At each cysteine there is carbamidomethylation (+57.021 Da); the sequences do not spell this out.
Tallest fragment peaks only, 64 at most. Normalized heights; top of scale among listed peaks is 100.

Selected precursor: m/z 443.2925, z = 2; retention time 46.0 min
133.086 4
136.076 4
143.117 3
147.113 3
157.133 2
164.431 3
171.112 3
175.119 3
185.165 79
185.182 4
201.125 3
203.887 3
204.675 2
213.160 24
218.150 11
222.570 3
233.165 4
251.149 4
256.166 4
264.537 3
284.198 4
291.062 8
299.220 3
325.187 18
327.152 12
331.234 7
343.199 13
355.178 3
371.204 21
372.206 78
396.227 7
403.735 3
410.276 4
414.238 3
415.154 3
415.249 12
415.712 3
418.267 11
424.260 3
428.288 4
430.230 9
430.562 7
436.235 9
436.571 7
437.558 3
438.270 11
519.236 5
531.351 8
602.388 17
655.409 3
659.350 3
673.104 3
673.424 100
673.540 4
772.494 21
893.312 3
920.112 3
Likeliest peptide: IVAALSIAK, 99%
PTMs: none | Elemental formula: C41H76N10O11 | Precursor mass error: +1.1 ppm | Share of listed intensity explained: 52% | From protein: Proteoglycan 4 (Prg4, Q9JM99) | Residues: 892-900 | Taxon: Mus musculus | Precursor neutral mass: 884.570 Da | Stretches of unproven order: none
Annotation: y7 673.424; a2 185.165; b2 213.160; y8 772.494; y6 602.388; internal AALS 343.199; y2 218.150; y4 418.267; y5 531.351; y3 331.234; b3 284.198; internal AAL 256.166; y2-NH3 201.125; y7-H2O 655.409; internal VA-CO 143.117; y1 147.113; internal VA 171.112

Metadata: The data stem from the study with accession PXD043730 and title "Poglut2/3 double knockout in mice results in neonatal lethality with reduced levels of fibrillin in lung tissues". Derived from Mus musculus. Proteolysis was carried out with trypsin. Spectra were acquired by HCD fragmentation; the instrument was Q Exactive.